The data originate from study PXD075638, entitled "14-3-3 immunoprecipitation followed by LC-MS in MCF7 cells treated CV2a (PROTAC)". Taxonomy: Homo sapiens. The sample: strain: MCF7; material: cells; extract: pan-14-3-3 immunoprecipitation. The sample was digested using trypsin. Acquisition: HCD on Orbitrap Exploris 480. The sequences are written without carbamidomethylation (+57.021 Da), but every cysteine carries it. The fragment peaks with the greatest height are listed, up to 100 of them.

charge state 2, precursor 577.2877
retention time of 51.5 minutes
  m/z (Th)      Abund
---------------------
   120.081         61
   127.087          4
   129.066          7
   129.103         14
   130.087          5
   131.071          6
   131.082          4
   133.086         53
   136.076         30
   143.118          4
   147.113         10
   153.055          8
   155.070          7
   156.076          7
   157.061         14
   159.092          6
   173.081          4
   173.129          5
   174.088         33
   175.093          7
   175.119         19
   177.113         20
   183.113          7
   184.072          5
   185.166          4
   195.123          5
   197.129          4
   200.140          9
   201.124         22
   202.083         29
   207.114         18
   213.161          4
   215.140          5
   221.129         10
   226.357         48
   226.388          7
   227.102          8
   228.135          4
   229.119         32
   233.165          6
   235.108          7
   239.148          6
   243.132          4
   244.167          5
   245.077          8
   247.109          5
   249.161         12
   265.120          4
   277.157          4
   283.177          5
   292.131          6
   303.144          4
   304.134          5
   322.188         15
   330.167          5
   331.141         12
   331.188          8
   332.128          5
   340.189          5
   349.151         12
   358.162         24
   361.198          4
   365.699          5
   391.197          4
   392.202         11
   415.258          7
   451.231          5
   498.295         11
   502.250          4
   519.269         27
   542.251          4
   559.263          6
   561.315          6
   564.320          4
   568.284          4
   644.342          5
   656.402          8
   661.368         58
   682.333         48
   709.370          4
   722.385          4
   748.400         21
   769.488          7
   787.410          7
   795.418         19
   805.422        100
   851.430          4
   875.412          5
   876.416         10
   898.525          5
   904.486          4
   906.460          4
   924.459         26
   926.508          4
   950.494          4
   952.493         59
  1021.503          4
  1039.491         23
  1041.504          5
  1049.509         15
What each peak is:
175.12 → y(1)+
322.19 → y(2)+
451.23 → y(3)+
564.32 → y(4)+
661.37 → y(5)+
331.19 → y(5)++
748.40 → y(6)+
805.42 → y(7)+
952.49 → y(8)+
202.08 → b(2)+
349.15 → b(3)+
644.34 → y(5)-NH3+
365.70 → y(6)-H2O++
787.41 → y(7)-H2O+
1021.50 → y(9)-H2O+
184.07 → b(2)-H2O+
331.14 → b(3)-H2O+
332.13 → b(3)-NH3+
174.09 → a(2)+
568.28 → parent-H2O++
292.13 → int SFG
340.19 → int PLE
120.08 → immonium F
Hits:
* NSFGSPLEFR (99%)
Modified residues: none; Formula: C52H76N14O16; Theoretical neutral mass: 1152.5564 Da; Share of listed intensity explained: 38%; Backbone bonds with an ion: 8 of 9; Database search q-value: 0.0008; From protein: Serine/arginine repetitive matrix protein 2 (SRRM2, Q9UQ35); Measured neutral mass: 1152.561 Da; Specificity: one end was not made by the enzyme; Residues whose order the peaks leave open: N1-S2